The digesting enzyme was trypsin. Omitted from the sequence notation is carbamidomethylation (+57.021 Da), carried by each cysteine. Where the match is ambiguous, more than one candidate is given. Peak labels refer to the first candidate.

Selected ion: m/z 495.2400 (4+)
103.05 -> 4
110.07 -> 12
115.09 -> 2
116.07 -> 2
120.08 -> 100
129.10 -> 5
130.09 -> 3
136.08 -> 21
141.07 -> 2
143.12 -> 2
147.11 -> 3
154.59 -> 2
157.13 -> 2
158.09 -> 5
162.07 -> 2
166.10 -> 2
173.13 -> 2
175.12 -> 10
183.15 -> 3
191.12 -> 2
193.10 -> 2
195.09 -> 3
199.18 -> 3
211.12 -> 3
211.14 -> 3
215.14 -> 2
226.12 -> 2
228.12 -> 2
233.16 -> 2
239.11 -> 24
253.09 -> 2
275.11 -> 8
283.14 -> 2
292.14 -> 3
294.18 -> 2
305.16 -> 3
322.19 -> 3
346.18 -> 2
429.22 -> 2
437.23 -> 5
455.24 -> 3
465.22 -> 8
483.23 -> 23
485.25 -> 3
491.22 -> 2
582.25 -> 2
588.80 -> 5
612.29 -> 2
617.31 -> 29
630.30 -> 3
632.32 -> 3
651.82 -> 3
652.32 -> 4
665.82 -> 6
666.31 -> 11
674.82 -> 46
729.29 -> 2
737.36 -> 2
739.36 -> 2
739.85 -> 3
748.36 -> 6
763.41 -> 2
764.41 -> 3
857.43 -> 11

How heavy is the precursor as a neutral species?
It comes to 1976.931 Da, via (m/z − 1.00728) × 4.

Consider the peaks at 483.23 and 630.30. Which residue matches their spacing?
Measured gap 147.07 versus residue mass 147.07: a match to phenylalanine (F).

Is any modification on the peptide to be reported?
Yes, namely deamidation on N6.

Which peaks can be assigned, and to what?
mz,ion
175.12,y1 +R
322.19,y2 +F
485.25,y3 +Y
632.32,y4 +F
857.43,y6 +PQ
429.22,y6++
588.80,y8++ +YR
617.31,y9++ +G
674.82,y10++ +N(+0.98)
748.36,y11++ +F
239.11,b2 +HT
483.23,b4 +PF
630.30,b5 +F
158.09,y1-NH3
305.16,y2-NH3
666.31,y10-NH3++
739.85,y11-NH3++
465.22,b4-H2O
612.29,b5-H2O
211.12,a2
455.24,a4
226.12,int(PQ)
346.18,int(TPF)
110.07,immonium H
120.08,immonium F
136.08,immonium Y

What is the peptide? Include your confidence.
1. HTPFFN(+0.98)GYRPQFYFR (very strong, 99%)

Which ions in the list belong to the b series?
b2, b4 and b5.